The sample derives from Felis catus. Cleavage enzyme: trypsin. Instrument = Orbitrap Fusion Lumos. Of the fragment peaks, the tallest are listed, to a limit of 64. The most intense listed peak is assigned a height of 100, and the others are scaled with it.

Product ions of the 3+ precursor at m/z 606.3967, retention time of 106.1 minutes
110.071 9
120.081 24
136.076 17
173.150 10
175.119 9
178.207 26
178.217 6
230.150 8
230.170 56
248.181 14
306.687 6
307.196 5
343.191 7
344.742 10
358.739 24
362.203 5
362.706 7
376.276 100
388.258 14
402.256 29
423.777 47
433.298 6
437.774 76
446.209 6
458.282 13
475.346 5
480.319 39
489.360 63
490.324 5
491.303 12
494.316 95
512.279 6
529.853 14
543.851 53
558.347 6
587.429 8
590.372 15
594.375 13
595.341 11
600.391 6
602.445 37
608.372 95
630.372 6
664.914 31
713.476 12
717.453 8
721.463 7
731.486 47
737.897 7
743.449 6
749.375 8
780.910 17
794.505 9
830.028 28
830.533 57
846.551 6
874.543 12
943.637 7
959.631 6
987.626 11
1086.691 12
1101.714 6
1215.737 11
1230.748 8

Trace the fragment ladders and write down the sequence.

The 3+ precursor at m/z 606.3967 corresponds to a neutral mass of 1816.168 Da.

y ladder from the C-terminus, baseline water + proton = 19.018:
y1 376.276: +357.258 = K(+229.16)
y2 489.360: +113.084 = L/I
y3 602.445: +113.085 = L/I
y4 731.486: +129.041 = E
y6 943.637: +212.151 = a gap that may be L/I + V (this step gives no order)
y8 1101.714: +158.077 = a gap that may be A + S, or G + T (this step gives no order)
y9 1230.748: +129.034 = perhaps E
Step from the last y ion to MH+: 586.43 = K(+229.16) with the terminal +229.16

For the b series, read from the N-terminus and start from a proton (1.007):
b1 587.429: +586.422 = K(+229.16) with the terminal +229.16
b? 874.543: +287.114 = a gap that may be T + W (this step gives no order)
b? 987.626: +113.083 = L/I
b? 1086.691: +99.065 = V
b? 1215.737: +129.046 = E
The gap from the last b ion to the whole peptide (MH+, less water) is 583.43, which corresponds to unidentified residues

Putting the steps together: (+229.16)-K(+229.16)<gap 129.034><gap 158.077>LVELLK(+229.16). This is not a full sequence. Mass does not tell L from I, so L stands for either.

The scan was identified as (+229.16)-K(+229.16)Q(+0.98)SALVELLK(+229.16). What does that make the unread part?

129.034: Q(+0.98), 129.043 by calculation
158.077: SA, 158.069 by calculation
The whole peptide comes to 1816.164 Da, against 1816.168 measured.

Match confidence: very high, 99%
Annotated peaks:
  230.170 tag ion
  358.739 b2++
  376.276 y1
  402.256 b3++
  437.774 b4++
  489.360 y2
  494.316 b5++
  543.851 b6++
  587.429 b1
  600.391 precursor-H2O+++
  602.445 y3
  608.372 b7++
  664.914 b8++
  713.476 y4-H2O
  721.463 b9++
  731.486 y4
  846.551 a4
  874.543 b4
  943.637 y6
  959.631 a5
  987.626 b5
  1086.691 b6
  1101.714 y8
  1215.737 b7
  1230.748 y9